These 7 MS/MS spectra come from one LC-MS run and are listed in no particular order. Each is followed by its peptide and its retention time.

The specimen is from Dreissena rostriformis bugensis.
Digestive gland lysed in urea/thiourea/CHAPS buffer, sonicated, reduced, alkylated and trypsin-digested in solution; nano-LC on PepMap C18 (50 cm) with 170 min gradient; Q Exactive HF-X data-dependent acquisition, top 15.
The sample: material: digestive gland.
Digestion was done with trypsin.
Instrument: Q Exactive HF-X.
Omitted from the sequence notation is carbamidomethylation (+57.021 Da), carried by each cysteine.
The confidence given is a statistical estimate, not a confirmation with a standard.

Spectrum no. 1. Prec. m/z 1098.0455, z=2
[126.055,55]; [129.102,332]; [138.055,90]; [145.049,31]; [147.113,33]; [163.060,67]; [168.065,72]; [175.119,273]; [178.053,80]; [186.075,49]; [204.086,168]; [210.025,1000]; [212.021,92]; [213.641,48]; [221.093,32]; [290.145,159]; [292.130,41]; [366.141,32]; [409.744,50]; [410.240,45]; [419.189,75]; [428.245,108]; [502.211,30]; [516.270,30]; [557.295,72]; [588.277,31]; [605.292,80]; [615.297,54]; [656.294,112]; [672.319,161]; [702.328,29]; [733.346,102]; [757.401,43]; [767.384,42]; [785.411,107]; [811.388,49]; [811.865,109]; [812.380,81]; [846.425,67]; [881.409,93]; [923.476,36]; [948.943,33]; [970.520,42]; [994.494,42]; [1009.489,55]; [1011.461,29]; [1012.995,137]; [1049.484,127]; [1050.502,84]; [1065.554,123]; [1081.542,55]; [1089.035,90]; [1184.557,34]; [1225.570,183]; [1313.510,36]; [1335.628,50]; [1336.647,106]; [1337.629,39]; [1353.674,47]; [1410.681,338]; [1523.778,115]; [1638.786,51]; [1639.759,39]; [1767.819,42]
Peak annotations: 175.119 = y1; 290.145 = y2; 410.240 = b4-H2O; 419.189 = y3; 428.245 = b4; 502.211 = int. KEED; 557.295 = b5; 605.292 = y5; 672.319 = b6; 733.346 = y6; 767.384 = b7-H2O; 785.411 = b7; 811.388 = y14-NH3++; 846.425 = y7; 948.943 = y16++; 970.520 = b9; 1009.489 = y8; 1012.995 = y17++; 1081.542 = b10-H2O; 1089.035 = precursor-H2O++; 1225.570 = y10; 1335.628 = y11-H2O; 1336.647 = y11-NH3; 1353.674 = y11; 1410.681 = y12; 1523.778 = y13; 1638.786 = y14; 1767.819 = y15
Leading candidate: GIKEEDIGKESYLQSVEDR
Confidence: confident, 99%
Eluted at 72.8 min

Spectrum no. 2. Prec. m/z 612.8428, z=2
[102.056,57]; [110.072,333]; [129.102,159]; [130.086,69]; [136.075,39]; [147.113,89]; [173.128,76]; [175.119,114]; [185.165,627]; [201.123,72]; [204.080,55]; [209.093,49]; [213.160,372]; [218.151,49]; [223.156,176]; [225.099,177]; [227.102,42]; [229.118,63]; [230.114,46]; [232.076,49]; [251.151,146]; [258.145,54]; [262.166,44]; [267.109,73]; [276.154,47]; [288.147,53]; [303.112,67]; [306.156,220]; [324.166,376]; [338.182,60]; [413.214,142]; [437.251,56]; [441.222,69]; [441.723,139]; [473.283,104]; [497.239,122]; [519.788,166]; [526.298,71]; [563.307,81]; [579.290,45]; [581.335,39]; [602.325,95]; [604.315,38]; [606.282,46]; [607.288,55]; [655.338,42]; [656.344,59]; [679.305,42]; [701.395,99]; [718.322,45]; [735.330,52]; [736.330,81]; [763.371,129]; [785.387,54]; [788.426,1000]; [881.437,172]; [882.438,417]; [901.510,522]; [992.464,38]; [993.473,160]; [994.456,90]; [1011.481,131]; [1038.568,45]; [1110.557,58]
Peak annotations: 102.056 = immonium E; 110.072 = immonium H; 175.119 = y1; 306.156 = b3-H2O; 324.166 = b3; 338.182 = int. SHI; 437.251 = b4; 473.283 = y4; 519.788 = y9++; 563.307 = y10++; 602.325 = y5; 701.395 = y6; 788.426 = y7; 901.510 = y8; 1038.568 = y9
Leading candidate: VSHISVEQGIR
Confidence: fairly confident, 90%
Looks chimeric with: IVEPEELHEK (2+), giving 147.113 = y1; 213.160 = b2; 276.154 = y2; 413.214 = y3; 526.298 = y4; 655.338 = y5; 881.437 = y7
Eluted at 46.9 min

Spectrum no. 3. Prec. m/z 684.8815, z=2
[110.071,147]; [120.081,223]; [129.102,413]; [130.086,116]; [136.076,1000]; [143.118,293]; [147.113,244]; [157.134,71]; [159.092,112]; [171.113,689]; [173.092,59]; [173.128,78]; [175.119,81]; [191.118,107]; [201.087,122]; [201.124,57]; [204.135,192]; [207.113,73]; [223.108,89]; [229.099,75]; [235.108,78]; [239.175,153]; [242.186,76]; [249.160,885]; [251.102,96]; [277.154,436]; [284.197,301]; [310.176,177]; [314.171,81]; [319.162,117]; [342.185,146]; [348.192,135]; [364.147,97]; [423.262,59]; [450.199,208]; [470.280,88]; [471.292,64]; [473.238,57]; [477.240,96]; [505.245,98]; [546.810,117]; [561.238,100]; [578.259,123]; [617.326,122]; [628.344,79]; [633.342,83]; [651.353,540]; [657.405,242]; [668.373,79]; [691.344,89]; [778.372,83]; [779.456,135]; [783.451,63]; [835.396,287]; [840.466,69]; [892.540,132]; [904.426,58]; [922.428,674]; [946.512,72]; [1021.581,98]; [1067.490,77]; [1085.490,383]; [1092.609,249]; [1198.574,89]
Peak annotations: 129.102 = y1-H2O; 130.086 = y1-NH3; 136.076 = immonium Y; 147.113 = y1; 249.160 = a2; 277.154 = b2; 310.176 = y2; 314.171 = int. AEL; 342.185 = int. PML; 348.192 = b3; 423.262 = y3; 470.280 = int. LKPM; 477.240 = b4; 505.245 = int. PMLY; 546.810 = y9++; 628.344 = y10++; 651.353 = y5; 779.456 = y6; 892.540 = y7; 946.512 = b8; 1021.581 = y8; 1092.609 = y9
Leading candidate: LYAELKPMLYK
Confidence: confident, 99%
Eluted at 83.1 min

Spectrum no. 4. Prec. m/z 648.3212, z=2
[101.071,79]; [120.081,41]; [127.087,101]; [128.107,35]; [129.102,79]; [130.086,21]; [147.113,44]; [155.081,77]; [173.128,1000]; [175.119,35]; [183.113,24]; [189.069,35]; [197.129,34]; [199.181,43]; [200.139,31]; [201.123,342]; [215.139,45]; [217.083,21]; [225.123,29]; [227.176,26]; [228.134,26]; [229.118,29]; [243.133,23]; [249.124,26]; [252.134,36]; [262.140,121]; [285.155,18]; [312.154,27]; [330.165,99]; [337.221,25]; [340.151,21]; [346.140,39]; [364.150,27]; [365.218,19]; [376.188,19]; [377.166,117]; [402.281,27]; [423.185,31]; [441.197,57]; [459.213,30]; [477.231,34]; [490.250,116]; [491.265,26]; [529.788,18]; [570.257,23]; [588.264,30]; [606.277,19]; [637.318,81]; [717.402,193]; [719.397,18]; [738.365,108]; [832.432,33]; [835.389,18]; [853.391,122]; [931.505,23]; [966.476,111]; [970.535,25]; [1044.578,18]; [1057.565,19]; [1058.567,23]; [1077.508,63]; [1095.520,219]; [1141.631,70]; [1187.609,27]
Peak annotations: 120.081 = immonium F; 129.102 = y1-H2O; 130.086 = y1-NH3; 147.113 = y1; 173.128 = a2; 183.113 = b2-H2O; 201.123 = b2; 215.139 = int. EL-CO; 217.083 = int. DT; 225.123 = int. EL-H2O; 229.118 = int. VE; 243.133 = int. EL; 249.124 = int. TF; 262.140 = y2; 312.154 = b3-H2O; 330.165 = b3; 346.140 = int. DTF-H2O; 364.150 = int. DTF; 376.188 = int. FLD; 377.166 = y3; 477.231 = int. LDTF; 490.250 = y4; 637.318 = y5; 738.365 = y6; 835.389 = y7-H2O; 853.391 = y7; 966.476 = y8; 1077.508 = y9-H2O; 1095.520 = y9
Leading candidate: TVELDTFLDDK
Confidence: confident, 99%
Eluted at 108.2 min

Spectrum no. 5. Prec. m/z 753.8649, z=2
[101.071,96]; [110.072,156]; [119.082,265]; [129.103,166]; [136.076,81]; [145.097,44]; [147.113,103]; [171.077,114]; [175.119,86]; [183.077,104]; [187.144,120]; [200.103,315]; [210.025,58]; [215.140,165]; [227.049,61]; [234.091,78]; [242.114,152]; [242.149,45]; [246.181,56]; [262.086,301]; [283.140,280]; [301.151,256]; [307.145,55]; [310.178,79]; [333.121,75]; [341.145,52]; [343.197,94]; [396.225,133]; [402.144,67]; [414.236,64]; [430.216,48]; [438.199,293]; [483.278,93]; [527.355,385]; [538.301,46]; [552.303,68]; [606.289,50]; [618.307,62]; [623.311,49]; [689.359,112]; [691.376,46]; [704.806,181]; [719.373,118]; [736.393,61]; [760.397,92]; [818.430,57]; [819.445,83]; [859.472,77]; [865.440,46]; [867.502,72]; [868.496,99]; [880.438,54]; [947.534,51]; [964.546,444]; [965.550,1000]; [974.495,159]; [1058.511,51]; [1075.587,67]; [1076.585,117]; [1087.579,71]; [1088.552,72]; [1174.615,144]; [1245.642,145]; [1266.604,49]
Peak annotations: 110.072 = immonium H; 129.103 = y1-H2O; 136.076 = immonium Y; 147.113 = y1; 234.091 = a2; 262.086 = b2; 310.178 = y2; 333.121 = b3; 402.144 = b4-H2O; 552.303 = y4; 689.359 = y5; 760.397 = y6; 859.472 = y7; 974.495 = y8; 1087.579 = y9; 1174.615 = y10; 1245.642 = y11
Leading candidate: TCASLDVAHLEYK
Confidence: confident, 99%
Eluted at 74.6 min

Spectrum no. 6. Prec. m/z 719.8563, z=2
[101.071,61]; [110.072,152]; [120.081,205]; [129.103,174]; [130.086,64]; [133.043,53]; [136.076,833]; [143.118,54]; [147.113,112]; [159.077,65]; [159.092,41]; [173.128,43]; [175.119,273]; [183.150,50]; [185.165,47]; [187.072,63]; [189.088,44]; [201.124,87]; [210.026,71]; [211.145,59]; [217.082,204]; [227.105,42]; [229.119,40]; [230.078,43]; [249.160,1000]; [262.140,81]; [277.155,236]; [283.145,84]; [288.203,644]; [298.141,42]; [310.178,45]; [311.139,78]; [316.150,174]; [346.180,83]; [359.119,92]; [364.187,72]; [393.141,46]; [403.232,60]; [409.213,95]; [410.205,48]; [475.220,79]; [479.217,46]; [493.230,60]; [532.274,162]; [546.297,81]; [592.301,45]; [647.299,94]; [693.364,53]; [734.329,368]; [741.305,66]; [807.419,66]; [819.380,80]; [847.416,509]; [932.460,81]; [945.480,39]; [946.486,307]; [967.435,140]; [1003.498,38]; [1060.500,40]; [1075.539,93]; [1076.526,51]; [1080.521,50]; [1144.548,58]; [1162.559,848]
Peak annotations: 136.076 = immonium Y; 173.128 = int. IS-CO; 175.119 = y1; 189.088 = int. SE-CO; 201.124 = int. IS; 217.082 = int. SE; 229.119 = int. EV; 249.160 = a2; 277.155 = b2; 288.203 = y2; 298.141 = int. SEV-H2O; 316.150 = int. SEV; 346.180 = b3-H2O; 364.187 = b3; 403.232 = y3; 475.220 = b4-H2O; 493.230 = b4; 532.274 = y4; 592.301 = b5; 647.299 = y5; 734.329 = y6; 847.416 = y7; 946.486 = y8; 1144.548 = y10-H2O; 1162.559 = y10
Leading candidate: YISEVLSDEDIR
Confidence: confident, 99%
Eluted at 89.6 min

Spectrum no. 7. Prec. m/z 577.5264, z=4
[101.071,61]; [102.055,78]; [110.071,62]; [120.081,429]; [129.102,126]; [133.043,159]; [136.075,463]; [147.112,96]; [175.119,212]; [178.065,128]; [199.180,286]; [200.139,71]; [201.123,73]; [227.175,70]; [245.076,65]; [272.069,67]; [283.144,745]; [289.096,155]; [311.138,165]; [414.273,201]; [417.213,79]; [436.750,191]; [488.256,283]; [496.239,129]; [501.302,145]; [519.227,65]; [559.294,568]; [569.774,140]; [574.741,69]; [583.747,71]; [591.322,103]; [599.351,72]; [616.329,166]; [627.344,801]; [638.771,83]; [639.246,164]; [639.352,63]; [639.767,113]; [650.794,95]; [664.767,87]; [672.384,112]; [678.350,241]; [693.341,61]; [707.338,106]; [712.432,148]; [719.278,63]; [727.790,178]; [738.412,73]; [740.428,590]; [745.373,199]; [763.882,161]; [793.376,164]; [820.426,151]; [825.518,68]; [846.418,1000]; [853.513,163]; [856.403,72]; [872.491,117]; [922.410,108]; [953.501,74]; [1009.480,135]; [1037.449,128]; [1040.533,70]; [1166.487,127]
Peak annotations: 101.071 = immonium Q; 102.055 = immonium E; 133.043 = immonium C(cam); 175.119 = y1; 519.227 = y9++; 574.741 = y10-H2O++; 583.747 = y10++; 591.322 = y5; 599.351 = a5; 627.344 = b5; 638.771 = y11-H2O++; 678.350 = y6; 693.341 = b11++; 712.432 = a6; 719.278 = y12-NH3++; 727.790 = y12++; 740.428 = b6; 793.376 = y7; 825.518 = a7; 853.513 = b7; 1037.449 = y9; 1166.487 = y10
Leading candidate: LRDIEIICQEDEDSSSNKR
Confidence: confident, 99%
Eluted at 62.4 min